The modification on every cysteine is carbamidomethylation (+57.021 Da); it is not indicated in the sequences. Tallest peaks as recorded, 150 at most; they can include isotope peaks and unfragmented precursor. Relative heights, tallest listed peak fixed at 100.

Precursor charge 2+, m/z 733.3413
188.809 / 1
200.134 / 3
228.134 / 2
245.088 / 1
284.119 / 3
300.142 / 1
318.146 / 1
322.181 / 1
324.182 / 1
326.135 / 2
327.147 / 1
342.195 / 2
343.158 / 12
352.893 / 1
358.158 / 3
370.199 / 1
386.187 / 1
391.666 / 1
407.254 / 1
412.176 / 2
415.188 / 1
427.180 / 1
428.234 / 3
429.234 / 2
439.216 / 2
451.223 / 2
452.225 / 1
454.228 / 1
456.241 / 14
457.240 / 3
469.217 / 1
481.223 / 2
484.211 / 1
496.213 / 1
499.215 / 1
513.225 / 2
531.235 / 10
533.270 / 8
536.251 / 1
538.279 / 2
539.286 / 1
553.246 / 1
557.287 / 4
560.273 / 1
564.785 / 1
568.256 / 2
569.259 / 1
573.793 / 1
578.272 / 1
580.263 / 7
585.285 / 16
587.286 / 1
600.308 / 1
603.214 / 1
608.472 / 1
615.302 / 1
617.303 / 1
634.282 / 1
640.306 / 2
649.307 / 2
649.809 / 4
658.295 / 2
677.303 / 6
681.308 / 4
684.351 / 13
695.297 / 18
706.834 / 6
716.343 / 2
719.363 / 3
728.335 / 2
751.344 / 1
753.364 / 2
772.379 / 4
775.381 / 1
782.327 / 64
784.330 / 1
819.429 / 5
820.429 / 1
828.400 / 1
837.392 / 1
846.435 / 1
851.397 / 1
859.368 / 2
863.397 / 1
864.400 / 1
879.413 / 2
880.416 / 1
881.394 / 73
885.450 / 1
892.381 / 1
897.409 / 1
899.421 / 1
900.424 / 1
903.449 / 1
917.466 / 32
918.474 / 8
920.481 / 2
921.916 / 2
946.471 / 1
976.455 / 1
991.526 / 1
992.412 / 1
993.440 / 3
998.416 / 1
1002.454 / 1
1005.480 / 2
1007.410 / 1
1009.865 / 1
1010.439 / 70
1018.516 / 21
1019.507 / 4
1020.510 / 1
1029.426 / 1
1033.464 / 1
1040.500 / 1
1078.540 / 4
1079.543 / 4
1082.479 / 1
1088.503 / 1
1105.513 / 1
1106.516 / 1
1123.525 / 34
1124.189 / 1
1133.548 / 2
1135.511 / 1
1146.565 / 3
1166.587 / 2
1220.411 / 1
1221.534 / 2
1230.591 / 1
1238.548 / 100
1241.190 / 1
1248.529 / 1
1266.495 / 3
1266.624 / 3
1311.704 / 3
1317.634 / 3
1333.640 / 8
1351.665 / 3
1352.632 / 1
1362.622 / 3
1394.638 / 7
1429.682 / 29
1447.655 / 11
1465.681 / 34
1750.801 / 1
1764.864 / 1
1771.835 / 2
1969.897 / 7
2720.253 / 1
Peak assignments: y2 +FR = 322.181; y3 +E = 451.223; y4 +E = 580.263; y5 +D = 695.297; y6 +S = 782.327; y6 2+ = 391.666; y7 +V = 881.394; y8 +E = 1010.439; y9 +L = 1123.525; y10 +D = 1238.548; b2 +NI = 228.134; b3 +D = 343.158; b4 +L = 456.241; b5 +E = 585.285; b6 +V = 684.351; y7-H2O = 863.397; y8-H2O = 992.412; y9-H2O = 1105.513; y10-NH3 = 1221.534; y11-H2O = 1333.640; b3-NH3 = 326.135; b4-NH3 = 439.216; b5-NH3 = 568.256; b7-H2O = 753.364; b9-NH3 = 998.416; a5 = 557.287; prec = 1465.681; DLE internal = 358.158; LEVS internal = 429.234; b4 13C = 457.240; b5-NH3 13C = 569.259; y7-H2O 13C = 864.400; y9-H2O 13C = 1106.516
Possible sequences:
- NIDLEVSDEEFR (0.99)
Modified residues: none; Formula: C62H96N16O25; Mass error: -3.5 ppm; Share of listed intensity explained: 61%; Cleavages seen: 9 of 11; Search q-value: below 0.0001; Protein match: Polyadenylate-binding protein (PDIGIT_LOCUS3702, A0A9W4U8A2); Protein's organism: Periconia digitata; Observed mass: 1464.668 Da; Order not fixed by the main ion series: N1-I2, F11-R12

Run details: This sample is of Periconia digitata origin. Recorded for this sample: strain: Y3 (CNCM I-4278); material: mycelium. Proteolysis: trypsin. Recorded on timsTOF Pro.